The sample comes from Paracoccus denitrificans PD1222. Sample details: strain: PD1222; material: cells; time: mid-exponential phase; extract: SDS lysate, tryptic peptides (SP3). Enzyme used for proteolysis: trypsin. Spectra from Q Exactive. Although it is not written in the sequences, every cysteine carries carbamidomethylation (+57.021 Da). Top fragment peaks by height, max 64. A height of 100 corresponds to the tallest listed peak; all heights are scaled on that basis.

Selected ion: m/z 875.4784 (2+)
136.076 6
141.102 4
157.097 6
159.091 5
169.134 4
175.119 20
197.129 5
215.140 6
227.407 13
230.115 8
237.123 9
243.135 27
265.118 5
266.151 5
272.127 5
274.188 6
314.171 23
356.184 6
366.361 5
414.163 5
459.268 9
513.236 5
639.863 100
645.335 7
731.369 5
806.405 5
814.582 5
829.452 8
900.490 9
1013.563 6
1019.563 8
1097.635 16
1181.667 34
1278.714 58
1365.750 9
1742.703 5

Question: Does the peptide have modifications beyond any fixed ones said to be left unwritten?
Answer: No, there is none to report.

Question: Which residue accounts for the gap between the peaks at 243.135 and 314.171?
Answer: Peak-to-peak difference 71.036; matches alanine (A), residue mass 71.037.

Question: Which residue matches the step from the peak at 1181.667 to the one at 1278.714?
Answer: The separation is 97.047, consistent with proline (P) at residue mass 97.053.

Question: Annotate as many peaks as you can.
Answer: 175.119 (y1 +R) | 459.268 (y4 +AVN) | 645.335 (y6 +AD) | 829.452 (y8 +AL) | 900.490 (y9 +A) | 1013.563 (y10 +L) | 1181.667 (y12 +PA) | 1278.714 (y13 +P) | 639.863 (y13^2+) | 1365.750 (y14 +S) | 243.135 (b2 +LE) | 314.171 (b3 +A) | 215.140 (a2) | 230.115 (internal AAS) | 266.151 (internal PPA)

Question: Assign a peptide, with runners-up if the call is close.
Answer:
1. LEAASPPALAALADAVNR (prob. 99%)

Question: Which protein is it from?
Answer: DNA-directed DNA polymerase (Pden_5114, A1BCD0), residues 101 to 118.

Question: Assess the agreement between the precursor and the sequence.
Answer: A theoretical m/z of 875.4783 puts the error at +0.1 ppm.

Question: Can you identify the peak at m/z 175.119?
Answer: The annotation at m/z 175.119 is y1, which stands for the last residue (R), charge 1+.

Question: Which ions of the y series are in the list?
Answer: y1, y4, y6, y8, y9, y10, y12, y13 and y14.